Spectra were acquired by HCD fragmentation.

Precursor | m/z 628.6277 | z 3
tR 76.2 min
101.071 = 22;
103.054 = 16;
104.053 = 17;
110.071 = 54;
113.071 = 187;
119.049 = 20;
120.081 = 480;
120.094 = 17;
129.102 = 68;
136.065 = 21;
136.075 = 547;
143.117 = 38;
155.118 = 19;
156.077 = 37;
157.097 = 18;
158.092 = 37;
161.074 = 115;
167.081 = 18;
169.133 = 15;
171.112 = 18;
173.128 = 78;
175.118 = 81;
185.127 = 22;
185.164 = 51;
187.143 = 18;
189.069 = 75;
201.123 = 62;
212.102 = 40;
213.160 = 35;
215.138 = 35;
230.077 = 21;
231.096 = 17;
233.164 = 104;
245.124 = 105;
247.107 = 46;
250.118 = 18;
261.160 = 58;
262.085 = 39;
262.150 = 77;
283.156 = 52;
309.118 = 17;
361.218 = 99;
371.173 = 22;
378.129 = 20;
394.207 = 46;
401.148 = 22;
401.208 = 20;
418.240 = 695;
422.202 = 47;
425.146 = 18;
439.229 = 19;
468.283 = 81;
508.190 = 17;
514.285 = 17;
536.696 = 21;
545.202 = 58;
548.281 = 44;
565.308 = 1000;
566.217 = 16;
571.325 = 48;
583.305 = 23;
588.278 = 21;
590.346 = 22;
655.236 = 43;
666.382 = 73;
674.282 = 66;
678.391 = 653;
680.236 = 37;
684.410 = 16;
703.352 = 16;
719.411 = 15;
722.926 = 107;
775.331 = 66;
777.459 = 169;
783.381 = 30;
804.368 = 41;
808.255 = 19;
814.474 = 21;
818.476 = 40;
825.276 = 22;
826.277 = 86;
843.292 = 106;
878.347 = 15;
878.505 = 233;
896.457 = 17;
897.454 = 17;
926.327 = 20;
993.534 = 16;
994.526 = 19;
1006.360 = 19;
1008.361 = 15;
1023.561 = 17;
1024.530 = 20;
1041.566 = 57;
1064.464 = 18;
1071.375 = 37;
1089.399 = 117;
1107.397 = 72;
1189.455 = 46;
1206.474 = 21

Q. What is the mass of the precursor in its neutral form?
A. Multiplying (m/z − 1.00728) by 3 gives a neutral mass of 1882.861 Da.

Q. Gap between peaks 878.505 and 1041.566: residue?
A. The separation is 163.061, consistent with tyrosine (Y) at residue mass 163.063.

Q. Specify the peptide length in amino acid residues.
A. It has 16 residues.

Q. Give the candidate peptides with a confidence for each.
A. GMTEM(ox)NYYTVLFGVSR (very high)

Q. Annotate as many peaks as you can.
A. 565.31: y5 | 418.24: y4 | 678.39: y6 | 136.08: imm Y | 120.08: imm F | 878.51: y8 | 777.46: y7 | 1089.40: b9-18 | 161.07: a2 | 843.29: b7 | 245.12: y2-17 | 233.16: internal LF-28 | 361.22: y3 | 826.28: b7-17 | 175.12: y1 | 173.13: internal TV-28 | 262.15: y2 | 189.07: b2 | 129.10: internal GV-28 | 201.12: internal TV | 261.16: internal LF | 1041.57: y9 | 283.16: y5^2 | 185.16: internal VL-28 | 1189.46: b10-17 | 548.28: y5-17 | 262.09: internal M(ox)N | 680.24: b6 | 158.09: y1-17 | 213.16: internal VL | 401.15: b4-18 | 1206.47: b10 | 378.13: internal TEM(ox) | 401.21: y4-17 | 1006.36: b8 | 425.15: internal M(ox)NY | 157.10: internal GV | 1023.56: y9-18 | 231.10: internal TE | 104.05: imm M

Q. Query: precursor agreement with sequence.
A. The calculated m/z comes out at 628.6271, for an error of +1.0 ppm.

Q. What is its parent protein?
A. Citrate synthase, mitochondrial (CS, O75390), residues 413 to 428.